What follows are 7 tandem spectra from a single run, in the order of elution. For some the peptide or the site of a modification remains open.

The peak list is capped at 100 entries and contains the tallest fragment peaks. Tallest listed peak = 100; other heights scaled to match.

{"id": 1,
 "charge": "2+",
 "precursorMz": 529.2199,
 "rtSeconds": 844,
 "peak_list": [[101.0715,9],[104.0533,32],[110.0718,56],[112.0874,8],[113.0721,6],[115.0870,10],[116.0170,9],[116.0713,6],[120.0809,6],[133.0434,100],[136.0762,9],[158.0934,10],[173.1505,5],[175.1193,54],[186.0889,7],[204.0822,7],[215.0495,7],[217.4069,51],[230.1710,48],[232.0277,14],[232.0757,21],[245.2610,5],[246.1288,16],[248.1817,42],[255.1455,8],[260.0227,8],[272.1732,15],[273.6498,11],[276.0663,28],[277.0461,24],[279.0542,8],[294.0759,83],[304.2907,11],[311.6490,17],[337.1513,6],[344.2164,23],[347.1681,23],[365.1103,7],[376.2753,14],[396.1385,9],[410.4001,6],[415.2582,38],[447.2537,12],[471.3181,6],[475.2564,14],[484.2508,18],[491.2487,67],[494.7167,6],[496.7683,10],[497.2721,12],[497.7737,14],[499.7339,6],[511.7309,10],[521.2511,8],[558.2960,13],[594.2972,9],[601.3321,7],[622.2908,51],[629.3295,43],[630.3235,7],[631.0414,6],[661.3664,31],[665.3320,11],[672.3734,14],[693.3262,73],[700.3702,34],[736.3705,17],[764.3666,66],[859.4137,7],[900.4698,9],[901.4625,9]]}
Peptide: [+229.1629]-NM[+15.9949]MAAC[+57.0215]D (high); or [+229.1629]-NMM[+15.9949]AAC[+57.0215]D (very low)
The peaks do not settle the modification site.
What each peak is for the first candidate: 104.0533 imm. M, 133.0434 imm. C(cam), 230.1710 tag ion, 276.0663 y_2-H2O, 294.0759 y_2, 344.2164 b_1, 365.1103 y_3, 491.2487 b_2, 558.2960 b_3-CH4SO, 594.2972 a_3, 622.2908 b_3, 629.3295 b_4-CH4SO, 665.3320 a_4, 693.3262 b_4, 700.3702 b_5-CH4SO, 736.3705 a_5, 764.3666 b_5

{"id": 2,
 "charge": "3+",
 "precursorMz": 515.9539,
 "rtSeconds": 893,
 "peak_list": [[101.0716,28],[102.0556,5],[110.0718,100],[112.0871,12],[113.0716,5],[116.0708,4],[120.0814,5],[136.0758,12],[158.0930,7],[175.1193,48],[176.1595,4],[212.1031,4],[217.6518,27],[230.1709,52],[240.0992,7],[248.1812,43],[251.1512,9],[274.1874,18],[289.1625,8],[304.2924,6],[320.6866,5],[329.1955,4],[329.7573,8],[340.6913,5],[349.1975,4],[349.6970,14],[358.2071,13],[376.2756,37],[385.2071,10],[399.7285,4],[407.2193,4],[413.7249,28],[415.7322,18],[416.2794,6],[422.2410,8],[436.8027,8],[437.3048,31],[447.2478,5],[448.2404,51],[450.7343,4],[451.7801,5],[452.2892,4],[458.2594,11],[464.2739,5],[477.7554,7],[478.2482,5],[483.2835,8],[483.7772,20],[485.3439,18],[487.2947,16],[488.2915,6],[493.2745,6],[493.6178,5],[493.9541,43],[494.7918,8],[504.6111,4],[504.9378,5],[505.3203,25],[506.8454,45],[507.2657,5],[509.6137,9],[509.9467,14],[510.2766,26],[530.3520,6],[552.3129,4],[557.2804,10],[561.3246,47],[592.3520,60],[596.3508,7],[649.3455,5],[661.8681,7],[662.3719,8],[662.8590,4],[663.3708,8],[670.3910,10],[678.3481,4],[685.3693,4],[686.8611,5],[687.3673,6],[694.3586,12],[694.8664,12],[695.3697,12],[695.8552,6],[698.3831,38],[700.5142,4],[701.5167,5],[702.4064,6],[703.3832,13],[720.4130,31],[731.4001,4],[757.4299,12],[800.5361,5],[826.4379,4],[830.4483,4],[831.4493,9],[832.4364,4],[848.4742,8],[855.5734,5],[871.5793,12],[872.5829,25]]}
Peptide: [+229.1629]-W[+31.9898]LHQQSEK[+229.1629] (high)
What each peak is: 101.0716 imm. Q, 102.0556 imm. E, 110.0718 imm. H, 230.1709 tag ion, 251.1512 LH internal, 340.6913 b_3-H2O++, 349.6970 b_3++, 376.2756 y_1, 413.7249 b_4++, 415.7322 y_5-H2O++, 448.2404 b_1, 477.7554 b_5++, 488.2915 y_2-NH3, 493.2745 y_6++, 505.3203 y_2, 507.2657 LHQQ internal, 509.9467 p-H2O+++, 510.2766 p-NH3+++, 561.3246 b_2, 592.3520 y_3, 670.3910 a_3, 698.3831 b_3, 702.4064 y_4-H2O, 703.3832 y_4-NH3, 720.4130 y_4, 826.4379 b_4, 831.4493 y_5-NH3, 848.4742 y_5

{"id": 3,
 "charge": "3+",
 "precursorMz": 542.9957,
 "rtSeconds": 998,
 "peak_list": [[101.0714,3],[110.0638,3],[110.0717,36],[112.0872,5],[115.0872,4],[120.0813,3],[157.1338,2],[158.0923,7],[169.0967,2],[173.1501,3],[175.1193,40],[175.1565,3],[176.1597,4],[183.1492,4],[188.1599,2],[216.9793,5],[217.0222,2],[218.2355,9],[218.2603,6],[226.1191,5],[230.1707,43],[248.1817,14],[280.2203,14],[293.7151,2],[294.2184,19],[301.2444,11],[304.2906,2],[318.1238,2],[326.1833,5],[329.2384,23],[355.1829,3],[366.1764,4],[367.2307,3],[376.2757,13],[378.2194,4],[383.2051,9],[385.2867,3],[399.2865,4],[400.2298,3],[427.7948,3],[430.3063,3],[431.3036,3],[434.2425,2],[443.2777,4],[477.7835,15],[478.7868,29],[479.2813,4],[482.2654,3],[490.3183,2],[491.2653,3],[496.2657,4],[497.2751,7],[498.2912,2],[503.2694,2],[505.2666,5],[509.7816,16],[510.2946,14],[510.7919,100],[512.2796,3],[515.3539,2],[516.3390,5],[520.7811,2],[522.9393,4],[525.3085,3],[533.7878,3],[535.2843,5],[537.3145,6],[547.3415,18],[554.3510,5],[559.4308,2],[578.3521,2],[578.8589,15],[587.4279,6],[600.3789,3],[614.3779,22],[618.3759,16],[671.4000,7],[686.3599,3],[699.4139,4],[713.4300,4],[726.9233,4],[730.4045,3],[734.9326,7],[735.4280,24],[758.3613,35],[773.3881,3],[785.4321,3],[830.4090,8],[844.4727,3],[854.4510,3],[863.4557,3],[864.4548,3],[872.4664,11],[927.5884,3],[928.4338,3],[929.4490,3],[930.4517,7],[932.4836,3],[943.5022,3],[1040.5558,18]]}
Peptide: [+229.1629]-K[+229.1629]PLGSGSAAPQR (very high)
What each peak is: 101.0714 imm. Q, 112.0872 imm. R-NH3, 158.0923 y_1-NH3, 175.1193 y_1, 230.1707 tag ion, 294.2184 b_1++, 383.2051 y_3-NH3, 399.2865 b_3++, 400.2298 y_3, 427.7948 b_4++, 520.7811 y_11++, 537.3145 p-NH3+++, 559.4308 a_1, 578.8589 b_8++, 587.4279 b_1, 614.3779 b_9++, 686.3599 y_7, 726.9233 b_11++, 773.3881 y_8, 830.4090 y_9, 943.5022 y_10, 1040.5558 y_11

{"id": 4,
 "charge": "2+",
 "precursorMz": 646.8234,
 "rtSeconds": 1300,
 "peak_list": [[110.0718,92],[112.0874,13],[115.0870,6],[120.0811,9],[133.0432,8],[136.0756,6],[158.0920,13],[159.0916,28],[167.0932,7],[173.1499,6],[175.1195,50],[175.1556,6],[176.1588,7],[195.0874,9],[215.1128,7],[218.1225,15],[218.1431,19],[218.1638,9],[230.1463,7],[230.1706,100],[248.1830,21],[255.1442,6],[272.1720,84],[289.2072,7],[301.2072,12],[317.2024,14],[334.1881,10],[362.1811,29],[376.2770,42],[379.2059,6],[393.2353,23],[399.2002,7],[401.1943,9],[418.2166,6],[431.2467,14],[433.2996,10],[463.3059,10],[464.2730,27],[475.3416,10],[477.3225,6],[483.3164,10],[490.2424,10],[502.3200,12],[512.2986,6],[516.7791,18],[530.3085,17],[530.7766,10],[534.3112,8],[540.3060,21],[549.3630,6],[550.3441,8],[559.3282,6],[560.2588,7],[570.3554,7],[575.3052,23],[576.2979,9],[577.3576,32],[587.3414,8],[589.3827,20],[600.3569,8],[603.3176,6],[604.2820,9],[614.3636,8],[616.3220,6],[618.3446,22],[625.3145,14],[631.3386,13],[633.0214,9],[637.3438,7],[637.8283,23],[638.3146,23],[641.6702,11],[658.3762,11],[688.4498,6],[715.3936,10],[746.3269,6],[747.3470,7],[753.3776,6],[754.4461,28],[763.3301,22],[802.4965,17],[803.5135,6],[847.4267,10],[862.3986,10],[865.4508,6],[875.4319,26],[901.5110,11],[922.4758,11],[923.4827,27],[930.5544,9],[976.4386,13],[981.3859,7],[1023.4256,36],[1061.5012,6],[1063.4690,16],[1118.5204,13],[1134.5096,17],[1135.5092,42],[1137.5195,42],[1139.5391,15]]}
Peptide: [+229.1629]-SNVGAGC[+57.0215]WGR (very high)
What each peak is: 112.0874 imm. R-NH3, 133.0432 imm. C(cam), 158.0920 y_1-NH3, 159.0916 imm. W, 175.1195 y_1, 215.1128 y_2-NH3, 230.1706 tag ion, 289.2072 a_1, 317.2024 b_1, 401.1943 y_3-NH3, 418.2166 y_3, 431.2467 b_2, 502.3200 a_3, 512.2986 b_3-H2O, 530.3085 b_3, 587.3414 b_4, 637.8283 p-H2O++, 638.3146 p-NH3++, 658.3762 b_5, 715.3936 b_6, 763.3301 y_7, 847.4267 a_7, 862.3986 y_8, 875.4319 b_7, 976.4386 y_9, 1061.5012 b_8, 1118.5204 b_9

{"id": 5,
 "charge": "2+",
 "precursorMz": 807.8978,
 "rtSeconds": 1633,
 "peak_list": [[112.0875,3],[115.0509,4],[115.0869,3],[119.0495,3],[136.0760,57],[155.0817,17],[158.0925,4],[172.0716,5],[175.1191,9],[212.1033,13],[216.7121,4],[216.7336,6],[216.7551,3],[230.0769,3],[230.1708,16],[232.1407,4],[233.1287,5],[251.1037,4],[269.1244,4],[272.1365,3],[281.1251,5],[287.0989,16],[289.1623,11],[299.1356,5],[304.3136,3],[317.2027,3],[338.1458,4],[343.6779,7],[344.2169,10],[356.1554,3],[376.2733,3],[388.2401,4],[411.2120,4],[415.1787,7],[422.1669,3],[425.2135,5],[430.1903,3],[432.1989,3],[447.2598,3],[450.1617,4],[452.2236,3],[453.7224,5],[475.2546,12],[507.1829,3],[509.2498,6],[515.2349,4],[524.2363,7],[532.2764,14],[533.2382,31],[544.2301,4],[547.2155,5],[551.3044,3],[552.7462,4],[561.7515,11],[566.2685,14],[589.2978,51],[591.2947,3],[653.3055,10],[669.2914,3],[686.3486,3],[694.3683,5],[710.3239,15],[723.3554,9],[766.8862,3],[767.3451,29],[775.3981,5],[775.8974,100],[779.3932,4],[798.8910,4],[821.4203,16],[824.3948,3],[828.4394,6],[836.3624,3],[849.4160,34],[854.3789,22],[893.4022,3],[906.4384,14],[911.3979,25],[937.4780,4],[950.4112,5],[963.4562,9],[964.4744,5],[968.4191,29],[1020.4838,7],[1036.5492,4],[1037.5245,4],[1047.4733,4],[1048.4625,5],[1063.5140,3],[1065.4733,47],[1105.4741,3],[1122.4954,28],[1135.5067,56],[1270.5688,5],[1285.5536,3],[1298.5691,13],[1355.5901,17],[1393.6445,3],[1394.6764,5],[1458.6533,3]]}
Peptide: [+229.1629]-SAYGDTIVM[+15.9949]PC[+57.0215]R (moderate)
What each peak is: 112.0875 imm. R-NH3, 136.0760 imm. Y, 158.0925 y_1-NH3, 175.1191 y_1, 230.1708 tag ion, 317.2027 b_1, 388.2401 b_2, 415.1787 y_3-NH3, 432.1989 y_3, 524.2363 y_9-NH3++, 551.3044 b_3, 723.3554 b_5, 775.8974 p-CH4SO++, 798.8910 p-H2O++, 824.3948 b_6, 828.4394 y_7-CH4SO, 937.4780 b_7, 1036.5492 b_8, 1047.4733 y_9-NH3, 1298.5691 y_11

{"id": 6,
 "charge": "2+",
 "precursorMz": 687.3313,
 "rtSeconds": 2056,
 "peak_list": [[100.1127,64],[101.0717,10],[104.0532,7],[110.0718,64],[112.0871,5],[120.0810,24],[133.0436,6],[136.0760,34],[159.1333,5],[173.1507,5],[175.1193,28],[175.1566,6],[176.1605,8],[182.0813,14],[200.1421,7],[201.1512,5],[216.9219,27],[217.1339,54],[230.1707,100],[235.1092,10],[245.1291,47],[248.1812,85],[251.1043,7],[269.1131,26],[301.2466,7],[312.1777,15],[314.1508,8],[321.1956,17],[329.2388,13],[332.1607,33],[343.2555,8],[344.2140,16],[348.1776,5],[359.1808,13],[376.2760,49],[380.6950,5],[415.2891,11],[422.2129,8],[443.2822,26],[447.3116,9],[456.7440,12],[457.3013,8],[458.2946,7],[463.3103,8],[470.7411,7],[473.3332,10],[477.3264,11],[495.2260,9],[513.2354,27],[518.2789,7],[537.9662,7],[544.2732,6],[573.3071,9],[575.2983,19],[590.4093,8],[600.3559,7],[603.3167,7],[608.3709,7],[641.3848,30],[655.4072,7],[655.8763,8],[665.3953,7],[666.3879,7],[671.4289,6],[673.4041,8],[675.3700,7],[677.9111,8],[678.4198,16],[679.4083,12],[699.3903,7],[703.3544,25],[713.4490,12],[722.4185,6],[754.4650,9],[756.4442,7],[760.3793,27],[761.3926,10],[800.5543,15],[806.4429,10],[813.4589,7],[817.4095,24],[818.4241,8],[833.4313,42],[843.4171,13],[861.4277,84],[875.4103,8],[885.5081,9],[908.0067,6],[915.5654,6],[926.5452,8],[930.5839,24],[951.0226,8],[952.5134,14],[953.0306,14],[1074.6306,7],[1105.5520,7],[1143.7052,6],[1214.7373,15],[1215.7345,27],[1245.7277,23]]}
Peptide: [+229.1629]-SGGSGQGTPFSY (very high)
What each peak is: 101.0717 imm. Q, 120.0810 imm. F, 136.0760 imm. Y, 182.0813 y_1, 230.1707 tag ion, 251.1043 y_2-H2O, 269.1131 y_2, 495.2260 y_4-H2O, 513.2354 y_4, 518.2789 b_4, 575.2983 b_5, 703.3544 b_6, 760.3793 b_7, 833.4313 a_8, 843.4171 b_8-H2O, 861.4277 b_8, 1105.5520 b_10

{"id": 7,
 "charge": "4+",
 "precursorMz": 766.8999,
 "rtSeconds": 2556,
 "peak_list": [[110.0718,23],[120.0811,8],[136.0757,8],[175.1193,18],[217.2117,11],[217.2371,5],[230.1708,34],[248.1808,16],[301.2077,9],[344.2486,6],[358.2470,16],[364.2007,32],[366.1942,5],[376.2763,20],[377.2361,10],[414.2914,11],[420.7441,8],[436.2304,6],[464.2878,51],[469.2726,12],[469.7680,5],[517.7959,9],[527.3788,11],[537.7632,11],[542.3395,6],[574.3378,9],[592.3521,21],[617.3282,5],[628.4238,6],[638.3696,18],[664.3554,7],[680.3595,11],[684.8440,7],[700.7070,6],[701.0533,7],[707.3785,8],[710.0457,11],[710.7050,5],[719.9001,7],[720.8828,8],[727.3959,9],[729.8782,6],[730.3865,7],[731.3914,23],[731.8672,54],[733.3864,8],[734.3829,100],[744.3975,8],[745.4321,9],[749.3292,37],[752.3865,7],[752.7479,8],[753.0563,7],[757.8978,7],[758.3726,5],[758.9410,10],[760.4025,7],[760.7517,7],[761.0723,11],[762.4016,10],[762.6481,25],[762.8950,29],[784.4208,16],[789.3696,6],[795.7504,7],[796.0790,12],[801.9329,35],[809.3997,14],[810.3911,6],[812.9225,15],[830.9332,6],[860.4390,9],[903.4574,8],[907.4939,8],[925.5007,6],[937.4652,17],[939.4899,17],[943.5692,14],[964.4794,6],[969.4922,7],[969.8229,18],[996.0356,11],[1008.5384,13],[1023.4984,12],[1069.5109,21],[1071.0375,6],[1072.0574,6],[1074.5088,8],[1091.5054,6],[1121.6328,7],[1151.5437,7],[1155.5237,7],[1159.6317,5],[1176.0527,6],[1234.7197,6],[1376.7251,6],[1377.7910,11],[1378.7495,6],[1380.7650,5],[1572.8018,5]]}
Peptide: [+229.1629]-QK[+229.1629]PDGVFQEDGPVIHQEMIGGFR + a sodium ion in place of a proton (+21.982 Da) (site open) (high)
What each peak is: 110.0718 imm. H, 120.0811 imm. F, 175.1193 y_1, 230.1708 tag ion, 358.2470 b_2++, 436.2304 y_4, 464.2878 b_4++, 537.7632 y_9++, 542.3395 b_6++, 680.3595 y_6, 710.0457 b_15+++, 720.8828 y_13++, 762.4016 p-H2O++++, 762.6481 p-NH3++++, 762.8950 p-NH3++++ iso1, 795.7504 b_17+++, 796.0790 b_17+++ iso1, 809.3997 y_7, 812.9225 b_10++, 937.4652 y_8, 939.4899 b_13++, 996.0356 b_14++, 1069.5109 y_19++, 1074.5088 y_9

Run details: Organism(s): Rattus norvegicus. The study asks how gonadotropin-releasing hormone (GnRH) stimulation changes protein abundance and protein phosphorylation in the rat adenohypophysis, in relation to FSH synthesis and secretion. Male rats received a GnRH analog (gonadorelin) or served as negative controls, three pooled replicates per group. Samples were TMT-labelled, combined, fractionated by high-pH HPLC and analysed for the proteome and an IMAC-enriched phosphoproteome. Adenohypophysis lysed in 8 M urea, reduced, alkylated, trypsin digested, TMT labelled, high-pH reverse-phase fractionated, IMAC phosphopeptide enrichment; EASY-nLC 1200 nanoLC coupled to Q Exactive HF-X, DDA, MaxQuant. Sample conditions: material: adenohypophysis; multiplexed conditions: negative control and GnRH (gonadorelin) treated. Digest: trypsin. Fragment ions were generated by HCD.